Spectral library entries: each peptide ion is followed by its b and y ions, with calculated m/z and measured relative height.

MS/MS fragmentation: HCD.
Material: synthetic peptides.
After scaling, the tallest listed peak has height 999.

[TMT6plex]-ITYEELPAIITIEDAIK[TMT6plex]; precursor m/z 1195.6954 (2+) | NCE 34
343.254	333	b1+
376.276	506	y1+
444.302	253	b2+
489.360	173	y2+
560.397	666	y3+
607.365	133	b3+
675.424	133	y4+
736.408	266	b4+
804.466	160	y5+
865.450	759	b5+
917.551	93	y6+
978.535	999	b6+
1018.598	186	y7+
1131.682	160	y8+
1146.624	160	b8+
1259.708	133	b9+
1372.792	107	b10+
1412.856	613	y11+
1525.940	107	y12+

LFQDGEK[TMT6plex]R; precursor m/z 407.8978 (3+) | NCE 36
175.119	390	y1+
261.160	40	b2+
266.692	649	y2++
331.213	20	y3++
359.724	999	y4++
389.218	10	b3+
417.238	290	y5++
481.267	819	y6++
532.377	20	y2+
554.801	899	y7++
718.441	30	y4+
833.468	30	y5+

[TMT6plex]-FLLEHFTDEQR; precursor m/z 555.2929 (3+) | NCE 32
175.119	120	y1+
303.178	250	y2+
377.239	60	b1+
432.220	200	y3+
435.258	789	b5++
466.715	250	y7++
490.323	200	b2+
508.792	90	b6++
531.236	10	y8++
547.247	140	y4+
559.316	60	b7++
603.407	280	b3+
616.829	140	b8++
648.295	659	y5+
681.351	100	b9++
732.449	999	b4+
745.380	30	b10++
795.363	759	y6+
869.508	100	b5+
932.422	90	y7+
1061.465	30	y8+

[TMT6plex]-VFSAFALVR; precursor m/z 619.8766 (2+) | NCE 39
175.119	999	y1+
274.187	80	y2+
329.239	559	b1+
387.271	50	y3+
458.309	60	y4+
476.307	170	b2+
563.339	150	b3+
605.377	90	y5+
634.376	519	b4+
676.414	80	y6+
763.446	190	y7+
781.445	500	b5+
852.482	739	b6+
910.515	529	y8+
965.566	250	b7+
1064.634	80	b8+

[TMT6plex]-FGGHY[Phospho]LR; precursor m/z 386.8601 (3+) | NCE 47
175.119	999	y1+
288.203	360	y2+
314.674	40	b4++
334.649	130	y4++
377.239	689	b1+
434.260	929	b2+
491.282	619	b3+
531.233	490	y3+
628.340	50	b4+
782.335	30	y6+

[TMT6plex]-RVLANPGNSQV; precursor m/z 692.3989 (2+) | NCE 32
118.086	10	y1+
246.145	100	y2+
333.177	70	y3+
386.271	70	b1+
392.256	100	b5++
440.782	80	b6++
447.220	20	y4+
469.293	150	b7++
485.340	40	b2+
526.314	470	b8++
569.830	519	b9++
598.424	90	b3+
601.294	549	y6+
633.859	999	b10++
669.461	140	b4+
715.337	50	y7+
783.504	529	b5+
937.578	70	b7+
1051.621	140	b8+
1138.653	80	b9+
1266.712	10	b10+

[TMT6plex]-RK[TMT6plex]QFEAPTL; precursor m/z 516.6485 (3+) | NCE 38
132.102	200	y1+
233.150	80	y2+
330.202	110	y3+
372.268	10	b2++
401.239	20	y4+
436.298	30	b3++
509.832	50	b4++
574.353	999	b5++
609.872	819	b6++
658.398	100	b7++
708.922	150	b8++

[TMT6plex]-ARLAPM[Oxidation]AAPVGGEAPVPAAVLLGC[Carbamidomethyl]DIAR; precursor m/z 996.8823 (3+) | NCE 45
175.119	593	y1+
229.158	35	b2++
246.156	139	y2+
301.207	58	b1+
321.218	70	b4++
359.240	813	y3+
369.745	116	b5++
443.263	314	b6++
457.308	151	b2+
474.267	105	y4+
478.781	256	b7++
514.300	441	b8++
562.826	93	b9++
570.393	70	b3+
612.360	93	b10++
634.298	70	y5+
640.871	70	b11++
641.430	163	b4+
669.382	105	b12++
691.319	418	y6+
733.903	197	b13++
738.482	35	b5+
769.422	81	b14++
885.518	46	b6+
917.487	441	y8+
956.555	70	b7+
1016.556	232	y9+
1027.592	232	b8+
1087.593	279	y10+
1158.630	221	y11+
1255.683	999	y12+
1354.751	70	y13+
1451.804	267	y14+
1466.799	46	b13+
1522.841	46	y15+
1765.927	23	y18+

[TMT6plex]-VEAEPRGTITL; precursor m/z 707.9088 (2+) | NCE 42
132.102	60	y1+
233.150	220	y2+
329.239	370	b1+
456.261	130	b6++
458.281	470	b2+
484.772	20	b7++
529.318	380	b3+
535.296	50	b8++
591.838	30	b9++
642.361	50	b10++
658.361	999	b4+
660.404	20	y6+
755.414	30	b5+
757.457	719	y7+
886.499	20	y8+
957.536	130	y9+
1069.584	20	b8+
1086.579	120	y10+